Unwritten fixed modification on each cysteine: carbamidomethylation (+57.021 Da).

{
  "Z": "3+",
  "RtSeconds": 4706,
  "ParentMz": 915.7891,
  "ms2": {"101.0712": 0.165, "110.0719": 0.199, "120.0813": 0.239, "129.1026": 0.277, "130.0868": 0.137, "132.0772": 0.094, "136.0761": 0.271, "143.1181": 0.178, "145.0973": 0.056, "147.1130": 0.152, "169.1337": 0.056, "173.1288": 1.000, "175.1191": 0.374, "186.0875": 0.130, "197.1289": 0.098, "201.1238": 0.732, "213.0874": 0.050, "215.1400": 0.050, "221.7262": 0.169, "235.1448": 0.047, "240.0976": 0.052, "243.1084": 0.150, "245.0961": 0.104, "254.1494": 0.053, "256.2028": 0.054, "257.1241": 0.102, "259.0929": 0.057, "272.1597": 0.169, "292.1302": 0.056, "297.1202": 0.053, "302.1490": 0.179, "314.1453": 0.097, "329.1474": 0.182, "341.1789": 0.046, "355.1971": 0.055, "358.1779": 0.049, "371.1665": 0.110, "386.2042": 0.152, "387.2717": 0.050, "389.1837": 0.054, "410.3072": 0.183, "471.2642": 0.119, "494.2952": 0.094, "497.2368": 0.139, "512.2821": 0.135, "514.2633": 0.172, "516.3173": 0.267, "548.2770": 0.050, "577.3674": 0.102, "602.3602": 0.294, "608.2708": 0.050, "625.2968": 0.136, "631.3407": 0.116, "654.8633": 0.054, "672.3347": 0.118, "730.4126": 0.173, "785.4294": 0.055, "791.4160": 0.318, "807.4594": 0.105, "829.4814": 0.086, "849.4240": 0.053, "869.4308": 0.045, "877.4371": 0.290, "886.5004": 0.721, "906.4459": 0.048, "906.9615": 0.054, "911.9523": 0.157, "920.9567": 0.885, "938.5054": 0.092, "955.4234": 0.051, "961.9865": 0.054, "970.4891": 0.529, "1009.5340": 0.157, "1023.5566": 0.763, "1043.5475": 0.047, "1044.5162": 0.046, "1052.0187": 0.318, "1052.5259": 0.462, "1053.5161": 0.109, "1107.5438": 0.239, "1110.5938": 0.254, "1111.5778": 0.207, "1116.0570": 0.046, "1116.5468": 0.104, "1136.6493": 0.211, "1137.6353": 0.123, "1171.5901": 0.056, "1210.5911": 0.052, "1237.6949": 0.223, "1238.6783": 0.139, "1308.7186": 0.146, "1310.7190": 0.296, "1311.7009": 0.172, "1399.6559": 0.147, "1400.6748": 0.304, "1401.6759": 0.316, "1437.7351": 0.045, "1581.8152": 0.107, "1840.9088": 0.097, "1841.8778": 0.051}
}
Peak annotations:
175.1191,y1 +R
387.2717,y3 +LV
516.3173,y4 +E
631.3407,y5 +D
730.4126,y6 +V
829.4814,y7 +V
886.5004,y8 +G
1023.5566,y9 +H
512.2821,y9^2+
1136.6493,y10 +L
1237.6949,y11 +T
1308.7186,y12 +A
654.8633,y12^2+
1581.8152,y15 +GSE
791.4160,y15^2+
877.4371,y17^2+ +GD
1840.9088,y18 +S
920.9567,y18^2+
970.4891,y19^2+ +V
1052.0187,y20^2+ +Y
1116.0570,y21^2+ +Q
201.1238,b2 +SL
272.1597,b3 +A
386.2042,b4 +N
514.2633,b5 +Q
911.9523,y18-18^2+
961.9865,y19-17^2+
1107.5438,y21-17^2+
254.1494,b3-18
497.2368,b5-17
625.2968,b6-17
173.1288,a2
186.0875,internal AN
197.1289,internal TL-18
215.1400,internal TL
243.1084,internal NQ
257.1241,internal QQ
292.1302,internal QY
314.1453,internal ANQ
371.1665,internal NQQ
101.0712,immonium Q
110.0719,immonium H
136.0761,immonium Y
1052.5259,y20^2+ 13C
Best candidate: SLANQQYVSGDGSEATLHGVVDELVR selected as M+1, probable, 90%
Chemical formula: C116H186N34O43
Matched intensity: 63%
Source protein: Probable cysteine--tRNA ligase, mitochondrial (CARS2, Q9HA77)
Protein positions: 467-492
Organism: Homo sapiens
Measured neutral mass: 2744.345 Da (M+1 peak)
Order not shown by the fragments: S1-L2, G10-D11, G12-E14, L24-V25

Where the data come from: The sample derives from Homo sapiens. Recorded for this sample: material: liver tissue; method: LC-MS/MS, Q Exactive HF. Fragmentation mode: HCD.